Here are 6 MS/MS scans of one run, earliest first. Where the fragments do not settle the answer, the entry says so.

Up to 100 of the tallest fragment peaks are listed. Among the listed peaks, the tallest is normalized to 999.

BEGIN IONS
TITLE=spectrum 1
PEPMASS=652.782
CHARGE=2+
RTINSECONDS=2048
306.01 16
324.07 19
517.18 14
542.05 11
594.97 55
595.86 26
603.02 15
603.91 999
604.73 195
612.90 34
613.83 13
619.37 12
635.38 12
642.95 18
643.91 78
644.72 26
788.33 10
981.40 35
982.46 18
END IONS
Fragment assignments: [(981.40, "y8"), (788.33, "b6"), (603.91, "parent-98(2+)"), (643.91, "parent-18(2+)"), (982.46, "y8 13C")]
Peptide matches:
1) RS[Phospho]PTHEMNPR (about even)

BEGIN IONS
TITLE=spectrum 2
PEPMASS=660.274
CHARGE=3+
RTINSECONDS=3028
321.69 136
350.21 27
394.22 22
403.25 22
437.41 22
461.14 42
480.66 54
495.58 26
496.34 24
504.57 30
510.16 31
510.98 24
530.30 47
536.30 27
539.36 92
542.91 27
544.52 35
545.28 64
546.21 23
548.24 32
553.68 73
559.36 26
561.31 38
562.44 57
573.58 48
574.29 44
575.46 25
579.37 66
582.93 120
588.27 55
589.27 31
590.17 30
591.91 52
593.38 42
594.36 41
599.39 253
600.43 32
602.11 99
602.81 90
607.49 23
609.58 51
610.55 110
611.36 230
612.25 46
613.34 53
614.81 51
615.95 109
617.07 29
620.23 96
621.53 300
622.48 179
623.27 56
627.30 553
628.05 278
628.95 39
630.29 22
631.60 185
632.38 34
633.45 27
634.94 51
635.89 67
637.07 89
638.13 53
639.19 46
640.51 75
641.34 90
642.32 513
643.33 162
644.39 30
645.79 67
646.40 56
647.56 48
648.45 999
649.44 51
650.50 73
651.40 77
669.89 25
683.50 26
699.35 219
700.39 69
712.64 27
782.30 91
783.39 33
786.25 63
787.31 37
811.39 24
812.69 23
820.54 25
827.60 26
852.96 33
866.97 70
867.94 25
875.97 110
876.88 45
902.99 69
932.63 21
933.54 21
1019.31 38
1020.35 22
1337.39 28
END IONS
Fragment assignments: [(545.28, "y4"), (642.32, "y5"), (321.69, "y5(2+)"), (699.35, "y6"), (530.30, "b5"), (1337.39, "b12"), (599.39, "b6-98"), (548.24, "b10-98(2+)"), (591.91, "b11-98(2+)"), (631.60, "b11-18(2+)"), (620.23, "b12-98(2+)"), (782.30, "a7"), (627.30, "parent-98(3+)"), (546.21, "y4 13C"), (600.43, "b6-98 13C"), (643.33, "y5 13C"), (700.39, "y6 13C")]
Peptide matches:
1) RASQSS[Phospho]LES[Phospho]SSGPPC[Carbamidomethyl]IR (less likely)
2) RAS[Phospho]QSS[Phospho]LESSSGPPC[Carbamidomethyl]IR (less likely)
3) RASQS[Phospho]S[Phospho]LESSSGPPC[Carbamidomethyl]IR (less likely)
4) RASQS[Phospho]SLES[Phospho]SSGPPC[Carbamidomethyl]IR (less likely)

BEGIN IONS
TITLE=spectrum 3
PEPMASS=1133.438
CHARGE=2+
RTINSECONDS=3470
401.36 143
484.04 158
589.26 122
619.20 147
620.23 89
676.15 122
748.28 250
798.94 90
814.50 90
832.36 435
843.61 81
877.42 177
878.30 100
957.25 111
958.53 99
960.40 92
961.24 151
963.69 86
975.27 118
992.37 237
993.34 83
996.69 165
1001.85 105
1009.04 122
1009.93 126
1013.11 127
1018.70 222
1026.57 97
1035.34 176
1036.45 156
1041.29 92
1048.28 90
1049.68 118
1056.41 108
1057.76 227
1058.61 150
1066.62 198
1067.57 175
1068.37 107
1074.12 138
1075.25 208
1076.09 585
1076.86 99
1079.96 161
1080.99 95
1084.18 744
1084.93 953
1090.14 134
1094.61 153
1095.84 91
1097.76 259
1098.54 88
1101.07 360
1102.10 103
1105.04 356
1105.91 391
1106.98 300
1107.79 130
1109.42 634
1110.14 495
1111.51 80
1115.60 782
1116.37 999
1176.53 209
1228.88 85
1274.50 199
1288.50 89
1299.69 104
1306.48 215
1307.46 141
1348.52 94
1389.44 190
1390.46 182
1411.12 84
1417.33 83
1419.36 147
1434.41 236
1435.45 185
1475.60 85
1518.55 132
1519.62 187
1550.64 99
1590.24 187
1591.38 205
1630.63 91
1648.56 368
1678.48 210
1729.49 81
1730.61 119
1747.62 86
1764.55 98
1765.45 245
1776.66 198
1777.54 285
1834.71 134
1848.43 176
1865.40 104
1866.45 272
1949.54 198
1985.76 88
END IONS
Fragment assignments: [(619.20, "y6"), (748.28, "y7"), (877.42, "y8"), (992.37, "y9"), (1306.48, "y11"), (1434.41, "y12"), (1764.55, "y16"), (589.26, "b6"), (832.36, "b9"), (960.40, "b10"), (1274.50, "b12"), (1389.44, "b13"), (1518.55, "b14"), (1776.66, "b16"), (975.27, "y9-17"), (1747.62, "y16-17"), (1109.42, "b11-18"), (1176.53, "b12-98"), (1630.63, "b15-17"), (1084.93, "parent-98(2+)"), (878.30, "y8 13C"), (993.34, "y9 13C"), (1307.46, "y11 13C"), (1390.46, "b13 13C"), (1435.45, "y12 13C")]
Peptide matches:
1) VSDVTSSGVQS[Phospho]FDEEEGDANN (almost certain)
Mods: phosphorylation on S11 | Theoretical neutral mass: 2264.8594 Da

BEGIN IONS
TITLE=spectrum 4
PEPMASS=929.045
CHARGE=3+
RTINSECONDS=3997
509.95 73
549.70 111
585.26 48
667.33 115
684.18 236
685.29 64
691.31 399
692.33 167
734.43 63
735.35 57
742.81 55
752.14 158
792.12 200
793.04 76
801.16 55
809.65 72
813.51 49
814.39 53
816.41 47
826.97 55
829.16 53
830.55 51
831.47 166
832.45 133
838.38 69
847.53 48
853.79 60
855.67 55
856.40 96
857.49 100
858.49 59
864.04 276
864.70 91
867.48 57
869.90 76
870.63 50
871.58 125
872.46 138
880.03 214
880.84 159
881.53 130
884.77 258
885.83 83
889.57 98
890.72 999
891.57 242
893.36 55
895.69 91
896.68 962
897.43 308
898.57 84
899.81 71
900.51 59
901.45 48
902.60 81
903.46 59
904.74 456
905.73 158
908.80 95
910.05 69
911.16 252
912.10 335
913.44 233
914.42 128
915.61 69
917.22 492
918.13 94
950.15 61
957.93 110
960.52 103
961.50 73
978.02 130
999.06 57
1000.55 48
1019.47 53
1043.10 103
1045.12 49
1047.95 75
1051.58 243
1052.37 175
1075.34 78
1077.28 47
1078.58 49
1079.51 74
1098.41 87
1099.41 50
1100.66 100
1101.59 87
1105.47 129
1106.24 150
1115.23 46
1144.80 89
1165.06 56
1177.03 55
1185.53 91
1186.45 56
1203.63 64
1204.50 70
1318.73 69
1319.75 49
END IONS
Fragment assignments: [(691.31, "y7"), (872.46, "y8"), (1098.41, "y10"), (549.70, "y10(2+)"), (734.43, "y13(2+)"), (792.12, "y14(2+)"), (913.44, "y17(2+)"), (978.02, "y18(2+)"), (1051.58, "y19(2+)"), (1165.06, "y21(2+)"), (585.26, "b5"), (831.47, "b7"), (960.52, "b8"), (1203.63, "b11"), (1318.73, "b12"), (1000.55, "y10-98"), (742.81, "y14-98(2+)"), (667.33, "b6-17"), (1185.53, "b11-18"), (999.06, "b18-98(2+)"), (684.18, "b6 or y12(2+)"), (896.68, "parent-98(3+)"), (692.33, "y7 13C"), (961.50, "b8 13C"), (1099.41, "y10 13C"), (1319.75, "b12 13C")]
Peptide matches:
1) QSQIQVFEDGADTTS[Phospho]PET[Phospho]PDSSASK (about even)
2) QSQIQVFEDGADT[Phospho]TSPET[Phospho]PDSSASK (less likely)
3) QSQIQVFEDGADTT[Phospho]SPET[Phospho]PDSSASK (less likely)
4) QSQIQVFEDGADT[Phospho]TS[Phospho]PETPDSSASK (less likely)

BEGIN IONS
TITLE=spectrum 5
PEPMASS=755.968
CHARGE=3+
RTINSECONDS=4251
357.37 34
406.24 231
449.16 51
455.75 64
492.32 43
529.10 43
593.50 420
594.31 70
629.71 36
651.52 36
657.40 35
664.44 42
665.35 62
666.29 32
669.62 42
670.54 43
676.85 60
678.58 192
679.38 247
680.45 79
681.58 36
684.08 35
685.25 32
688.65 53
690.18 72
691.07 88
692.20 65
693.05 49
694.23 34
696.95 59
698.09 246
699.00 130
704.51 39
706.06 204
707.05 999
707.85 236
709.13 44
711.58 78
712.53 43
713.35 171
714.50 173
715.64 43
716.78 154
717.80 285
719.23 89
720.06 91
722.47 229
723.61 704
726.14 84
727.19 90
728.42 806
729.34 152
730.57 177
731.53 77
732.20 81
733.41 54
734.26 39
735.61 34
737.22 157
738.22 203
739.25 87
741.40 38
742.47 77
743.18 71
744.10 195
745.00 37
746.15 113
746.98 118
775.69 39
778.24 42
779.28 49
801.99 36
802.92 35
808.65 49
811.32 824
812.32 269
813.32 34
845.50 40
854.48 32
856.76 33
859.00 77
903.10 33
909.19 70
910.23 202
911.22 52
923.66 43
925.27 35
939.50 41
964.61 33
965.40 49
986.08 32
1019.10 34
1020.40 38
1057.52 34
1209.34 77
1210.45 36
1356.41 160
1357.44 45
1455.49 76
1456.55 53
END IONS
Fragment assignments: [(811.32, "y7"), (406.24, "y7(2+)"), (910.23, "y8"), (1057.52, "y9"), (593.50, "y10(2+)"), (744.10, "y13(2+)"), (801.99, "y14(2+)"), (859.00, "y15(2+)"), (449.16, "b4"), (779.28, "b7"), (1209.34, "b11"), (1356.41, "b12"), (678.58, "b12(2+)"), (1455.49, "b13"), (728.42, "b13(2+)"), (713.35, "y7-98"), (707.05, "y12-18(2+)"), (738.22, "b8-98"), (719.23, "b13-18(2+)"), (723.61, "parent-98(3+)"), (739.25, "b8-98 13C"), (911.22, "y8 13C"), (1210.45, "b11 13C"), (1456.55, "b13 13C")]
Peptide matches:
1) AS[Phospho]PITNDGEDEFVPS[Phospho]DGLDK (almost certain)
Mods: phosphorylation on S2 and phosphorylation on S15 | Theoretical neutral mass: 2264.8763 Da

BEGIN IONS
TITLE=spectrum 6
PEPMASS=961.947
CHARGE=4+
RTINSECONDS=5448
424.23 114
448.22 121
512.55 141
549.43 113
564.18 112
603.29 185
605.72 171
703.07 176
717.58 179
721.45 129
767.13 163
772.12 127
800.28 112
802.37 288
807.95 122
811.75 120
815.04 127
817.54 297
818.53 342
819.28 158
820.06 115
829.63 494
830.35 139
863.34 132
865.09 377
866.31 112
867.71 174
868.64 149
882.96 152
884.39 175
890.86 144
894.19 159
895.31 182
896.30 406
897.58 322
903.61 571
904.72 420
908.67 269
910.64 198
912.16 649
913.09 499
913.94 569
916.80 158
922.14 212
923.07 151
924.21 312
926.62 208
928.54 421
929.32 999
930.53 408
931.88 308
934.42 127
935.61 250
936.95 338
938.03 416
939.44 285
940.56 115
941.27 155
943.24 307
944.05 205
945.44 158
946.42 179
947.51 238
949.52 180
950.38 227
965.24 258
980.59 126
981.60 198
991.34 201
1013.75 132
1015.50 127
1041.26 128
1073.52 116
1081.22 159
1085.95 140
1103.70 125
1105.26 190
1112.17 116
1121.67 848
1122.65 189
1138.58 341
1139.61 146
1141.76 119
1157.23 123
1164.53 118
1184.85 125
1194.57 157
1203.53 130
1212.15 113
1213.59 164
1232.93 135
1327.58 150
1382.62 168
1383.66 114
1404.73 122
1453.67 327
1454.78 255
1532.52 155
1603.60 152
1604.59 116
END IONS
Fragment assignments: [(448.22, "y3"), (549.43, "y4"), (829.63, "y16(2+)"), (865.09, "y17(2+)"), (908.67, "y18(2+)"), (1121.67, "y22(2+)"), (1157.23, "y23(2+)"), (1603.60, "b16"), (965.24, "b19(2+)"), (1015.50, "b20(2+)"), (1203.53, "y11-17"), (603.29, "y5-17 or b12(2+)"), (1604.59, "b16 13C")]
Peptide matches:
1) LAS[Phospho]PSGSTSS[Phospho]GLEVVAPEVTSAPVSGPGILDDSATIC[Carbamidomethyl]R (less likely)
2) LAS[Phospho]PSGS[Phospho]TSSGLEVVAPEVTSAPVSGPGILDDSATIC[Carbamidomethyl]R (less likely)
3) LAS[Phospho]PS[Phospho]GSTSSGLEVVAPEVTSAPVSGPGILDDSATIC[Carbamidomethyl]R (less likely)
4) LAS[Phospho]PSGSTS[Phospho]SGLEVVAPEVTSAPVSGPGILDDSATIC[Carbamidomethyl]R (less likely)

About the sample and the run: Origin (species): Mus musculus. Global hippocampal phosphoproteome profiling of the 5XFAD familial Alzheimer's disease mouse model versus wild-type mice across three ages (three, six and nine months) with equal numbers of males and females. These runs belong to the nine-month time point. Conditions of this sample: material: hippocampus; time: 9 months of age; extract: TiO2-enriched phosphopeptides. The proteins had been digested by trypsin. The peptide ions were fragmented by CID; the mass spectrometer was LTQ Orbitrap Elite. Fragment masses are of low resolution, good to about 0.5 m/z.